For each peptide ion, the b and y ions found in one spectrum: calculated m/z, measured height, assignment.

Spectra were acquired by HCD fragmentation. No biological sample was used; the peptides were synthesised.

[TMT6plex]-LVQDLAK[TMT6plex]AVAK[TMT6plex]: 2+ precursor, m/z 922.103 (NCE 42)
343.254 (100) b(1)
376.276 (45) y(1)
442.323 (48) b(2)
447.313 (43) y(2)
487.842 (6) y(5)(2+)
523.360 (4) y(6)(2+)
546.381 (20) y(3)
570.381 (18) b(3)
579.902 (14) y(7)(2+)
613.897 (14) b(7)(2+)
617.418 (31) y(4)
637.416 (3) y(8)(2+)
649.416 (14) b(8)(2+)
685.408 (89) b(4)
698.950 (7) b(9)(2+)
701.445 (4) y(9)(2+)
750.979 (4) y(10)(2+)
798.492 (25) b(5)
869.529 (26) b(6)
974.676 (12) y(5)
1045.713 (11) y(6)
1158.797 (11) y(7)
1226.787 (18) b(7)
1273.824 (4) y(8)
1297.824 (11) b(8)
1396.893 (8) b(9)
1401.883 (5) y(9)
1467.930 (3) b(10)
1500.951 (3) y(10)

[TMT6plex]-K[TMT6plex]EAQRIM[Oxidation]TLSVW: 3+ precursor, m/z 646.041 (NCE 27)
205.097 (100) y(1)
294.218 (2) b(1)(2+)
304.166 (23) y(2)
358.739 (7) b(2)(2+)
391.198 (1) y(3)
394.258 (2) b(3)(2+)
458.287 (1) b(4)(2+)
536.337 (4) b(5)(2+)
592.879 (2) b(6)(2+)
666.397 (3) b(7)(2+)
716.921 (4) b(8)(2+)
773.463 (17) b(9)(2+)
816.979 (64) b(10)(2+)
866.513 (68) b(11)(2+)

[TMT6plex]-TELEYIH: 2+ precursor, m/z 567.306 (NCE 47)
156.077 (100) y(1)
269.161 (4) y(2)
331.218 (13) b(1)
460.260 (71) b(2)
573.345 (46) b(3)
702.387 (64) b(4)
865.450 (4) b(5)

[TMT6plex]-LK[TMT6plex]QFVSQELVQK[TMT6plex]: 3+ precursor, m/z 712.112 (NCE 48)
343.254 (36) b(1)
350.760 (31) b(2)(2+)
376.276 (100) y(1)
414.789 (75) b(3)(2+)
488.323 (83) b(4)(2+)
504.334 (57) y(2)
537.857 (37) b(5)(2+)
581.373 (24) b(6)(2+)
603.403 (33) y(3)
645.403 (17) b(7)(2+)
700.512 (16) b(2)
709.924 (14) b(8)(2+)
716.487 (15) y(4)
828.571 (20) b(3)
975.639 (10) b(4)

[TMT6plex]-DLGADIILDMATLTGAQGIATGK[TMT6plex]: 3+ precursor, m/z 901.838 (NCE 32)
345.197 (4) b(1)
376.276 (31) y(1)
433.297 (59) y(2)
534.345 (59) y(3)
586.340 (6) b(4)
605.382 (100) y(4)
701.367 (33) b(5)
718.466 (24) y(5)
775.488 (85) y(6)
814.451 (85) b(6)
903.546 (33) y(7)
927.535 (59) b(7)
974.583 (23) y(8)
1031.605 (64) y(9)
1040.619 (32) b(8)
1132.652 (49) y(10)
1155.646 (63) b(9)
1245.736 (8) y(11)
1286.686 (21) b(10)
1346.784 (10) y(12)
1357.724 (20) b(11)
1458.771 (13) b(12)

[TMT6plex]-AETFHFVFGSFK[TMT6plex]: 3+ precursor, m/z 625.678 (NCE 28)
376.276 (9) y(1)
408.216 (99) b(5)(2+)
430.250 (1) b(2)
481.750 (100) b(6)(2+)
523.344 (12) y(2)
530.805 (4) y(7)(2+)
531.284 (76) b(7)(2+)
599.335 (5) y(8)(2+)
604.819 (22) b(8)(2+)
610.376 (16) y(3)
633.329 (9) b(9)(2+)
667.398 (48) y(4)
676.845 (4) b(10)(2+)
678.366 (25) b(4)
814.466 (67) y(5)
913.534 (25) y(6)
962.493 (1) b(6)
1060.603 (6) y(7)

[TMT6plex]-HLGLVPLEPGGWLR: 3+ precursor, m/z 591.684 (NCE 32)
175.119 (4) y(1)
269.171 (15) b(3)(2+)
288.203 (2) y(2)
325.713 (32) b(4)(2+)
343.193 (22) y(6)(2+)
367.229 (8) b(1)
375.247 (18) b(5)(2+)
423.774 (6) b(6)(2+)
474.282 (1) y(3)
480.313 (9) b(2)
512.782 (23) y(9)(2+)
531.304 (3) y(4)
537.335 (29) b(3)
544.837 (1) b(8)(2+)
562.317 (1) y(10)(2+)
588.325 (11) y(5)
650.419 (70) b(4)
685.378 (100) y(6)
749.487 (74) b(5)
814.421 (26) y(7)
927.505 (13) y(8)
959.624 (2) b(7)
1024.557 (62) y(9)
1088.667 (5) b(8)

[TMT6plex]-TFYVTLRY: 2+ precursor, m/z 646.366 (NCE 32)
182.081 (20) y(1)
331.218 (40) b(1)
338.182 (5) y(2)
451.266 (10) y(3)
478.286 (30) b(2)
552.314 (15) y(4)
555.829 (100) b(7)(2+)
641.350 (90) b(3)
651.382 (25) y(5)
740.418 (85) b(4)
814.446 (35) y(6)
841.466 (95) b(5)
954.550 (30) b(6)
961.514 (60) y(7)